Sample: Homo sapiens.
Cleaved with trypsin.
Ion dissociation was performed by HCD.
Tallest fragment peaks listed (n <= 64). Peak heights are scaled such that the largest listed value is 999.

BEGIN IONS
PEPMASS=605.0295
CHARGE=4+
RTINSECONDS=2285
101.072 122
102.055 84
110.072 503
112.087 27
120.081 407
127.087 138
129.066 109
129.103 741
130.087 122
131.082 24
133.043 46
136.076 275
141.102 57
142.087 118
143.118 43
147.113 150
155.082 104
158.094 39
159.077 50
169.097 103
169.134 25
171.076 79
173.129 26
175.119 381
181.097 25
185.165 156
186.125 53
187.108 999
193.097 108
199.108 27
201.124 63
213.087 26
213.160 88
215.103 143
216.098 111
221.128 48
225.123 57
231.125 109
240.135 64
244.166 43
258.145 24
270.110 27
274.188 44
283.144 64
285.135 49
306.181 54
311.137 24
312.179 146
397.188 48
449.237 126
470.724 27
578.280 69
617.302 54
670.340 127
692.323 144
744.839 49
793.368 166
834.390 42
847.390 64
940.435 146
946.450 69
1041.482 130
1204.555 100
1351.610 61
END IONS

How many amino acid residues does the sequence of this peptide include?
19 amino acid residues.

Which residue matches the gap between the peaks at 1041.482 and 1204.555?
They sit 163.073 apart, and that matches tyrosine (Y) (residue mass 163.063).

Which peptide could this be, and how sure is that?
DVTNNQEKHFYTFTNEHHR, probability 99%

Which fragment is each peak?
- y1, 175.119
- y2, 312.179
- y3, 449.237
- y3 2+, 225.123
- y4, 578.280
- y5, 692.323
- y6, 793.368
- y6 2+, 397.188
- y7, 940.435
- y7 2+, 470.724
- y8, 1041.482
- y9, 1204.555
- y10, 1351.610
- y11 2+, 744.839
- b2, 215.103
- y1-NH3, 158.094
- a2, 187.108
- int VT-CO, 173.129
- int VT, 201.124
- int TN, 216.098
- int EK-H2O, 240.135
- int EK, 258.145
- int FY-CO, 283.144
- int HF, 285.135
- int FY, 311.137
- Imm-Q, 101.072
- Imm-E, 102.055
- Imm-H, 110.072
- Imm-R-NH3, 112.087
- Imm-F, 120.081
- Imm-Y, 136.076

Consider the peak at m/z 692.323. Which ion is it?
You are looking at y5 at m/z 692.323, which corresponds to the last 5 residues (NEHHR), charge 1+.

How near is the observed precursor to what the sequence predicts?
That is an error of -2.3 ppm, since the calculated m/z is 605.0309.

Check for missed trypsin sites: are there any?
The enzyme failed to cut after K8, giving a count of 1.